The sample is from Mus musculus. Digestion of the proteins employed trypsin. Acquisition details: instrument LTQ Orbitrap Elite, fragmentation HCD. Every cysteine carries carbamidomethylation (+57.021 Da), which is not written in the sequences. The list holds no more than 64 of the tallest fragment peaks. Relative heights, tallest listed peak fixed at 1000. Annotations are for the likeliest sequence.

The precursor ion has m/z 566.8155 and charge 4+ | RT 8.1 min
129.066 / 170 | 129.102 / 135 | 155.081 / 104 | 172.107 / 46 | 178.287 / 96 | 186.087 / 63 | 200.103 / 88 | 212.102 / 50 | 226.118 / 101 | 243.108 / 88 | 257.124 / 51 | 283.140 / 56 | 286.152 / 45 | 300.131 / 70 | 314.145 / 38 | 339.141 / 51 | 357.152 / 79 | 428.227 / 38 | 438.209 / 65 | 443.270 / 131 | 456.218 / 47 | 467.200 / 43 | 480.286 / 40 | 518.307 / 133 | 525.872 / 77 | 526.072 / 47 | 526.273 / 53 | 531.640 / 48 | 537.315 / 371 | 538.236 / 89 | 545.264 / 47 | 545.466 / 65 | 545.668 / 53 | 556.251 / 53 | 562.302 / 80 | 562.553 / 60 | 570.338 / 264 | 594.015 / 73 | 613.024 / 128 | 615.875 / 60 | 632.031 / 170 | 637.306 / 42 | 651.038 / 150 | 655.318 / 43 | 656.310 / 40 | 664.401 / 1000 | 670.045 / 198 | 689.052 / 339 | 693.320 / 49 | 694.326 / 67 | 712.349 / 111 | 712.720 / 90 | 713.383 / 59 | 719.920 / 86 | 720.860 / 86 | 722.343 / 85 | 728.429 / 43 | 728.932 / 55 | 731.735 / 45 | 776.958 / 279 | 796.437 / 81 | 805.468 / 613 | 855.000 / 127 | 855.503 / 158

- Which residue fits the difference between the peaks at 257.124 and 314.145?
  The spacing comes out at 57.021. That corresponds to glycine (G), residue mass 57.021.

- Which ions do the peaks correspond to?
  615.875 y11++; 664.401 y12++ +P; 443.270 y12+++; 728.429 y13++ +Q; 776.958 y14++ +P; 518.307 y14+++; 805.468 y15++ +G; 537.315 y15+++; 855.000 y16++ +V; 570.338 y16+++; 594.015 y17+++ +A; 613.024 y18+++ +G; 632.031 y19+++ +G; 651.038 y20+++ +G; 670.045 y21+++ +G; 689.052 y22+++ +G; 731.735 y24+++ +GA; 129.066 b2 +AG; 200.103 b3 +A; 257.124 b4 +G; 314.145 b5 +G; 556.251 b9; 655.318 b10 +V; 719.920 y13-NH3++; 467.200 b8-H2O; 538.236 b9-H2O; 637.306 b10-H2O; 694.326 b11-H2O; 172.107 a3; 286.152 a5; 562.553 prec-NH3++++; 155.081 int GP; 186.087 int GAG; 226.118 int PQ; 243.108 int GAGG; 283.140 int GPQ; 728.932 y13++ 13C; 855.503 y16++ 13C

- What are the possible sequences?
  AGAGGGGGAVGPQPSAKPRPKPPPR
Probability: 0.99

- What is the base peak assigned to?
  m/z 664.401 is assigned as y12++, that is, the last 12 residues (PSAKPRPKPPPR), charge 2+.

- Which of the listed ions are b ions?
  b2, b3, b4, b5, b9 and b10.

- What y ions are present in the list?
  y11, y12, y13, y14, y15, y16, y17, y18, y19, y20, y21, y22 and y24.

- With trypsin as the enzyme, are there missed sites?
  No.